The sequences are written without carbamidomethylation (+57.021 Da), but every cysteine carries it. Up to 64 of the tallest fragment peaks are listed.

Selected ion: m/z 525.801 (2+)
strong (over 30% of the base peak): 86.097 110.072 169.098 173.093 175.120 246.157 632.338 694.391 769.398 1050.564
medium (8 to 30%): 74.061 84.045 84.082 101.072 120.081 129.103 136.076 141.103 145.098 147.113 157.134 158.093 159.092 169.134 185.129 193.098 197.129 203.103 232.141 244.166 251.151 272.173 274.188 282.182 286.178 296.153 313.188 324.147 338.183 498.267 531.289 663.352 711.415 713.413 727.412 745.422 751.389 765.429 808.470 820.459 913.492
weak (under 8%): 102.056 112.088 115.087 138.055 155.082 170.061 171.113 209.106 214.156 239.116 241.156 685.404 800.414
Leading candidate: TALAPVPEPR
Conf.: near certain, 99%
Runners-up: none close
Modifications: none
Elemental formula: C47H79N13O14
Explained intensity: 32%
Bond coverage: 6 of 9
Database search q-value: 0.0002
Taxon: Streptomyces rimosus
Peak annotations: 74.06: a1; 84.05: E-H2O immonium; 86.10: L/I immonium; 102.06: E immonium; 112.09: R-NH3 immonium; 145.10: a2; 155.08: b2-H2O; 158.09: y1-NH3; 173.09: b2; 175.12: y1; 272.17: y2; 282.18: internal LAP; 286.18: b3; 498.27: y4; 694.39: y6; 765.43: y7

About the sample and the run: The sample originates from Streptomyces rimosus subsp. rimosus. Recorded for this sample: material: cells. The peptides result from digestion with trypsin. Recorded on Q Exactive HF. Processing: isotope clusters collapsed and converted to charge 1; other peaks left as measured.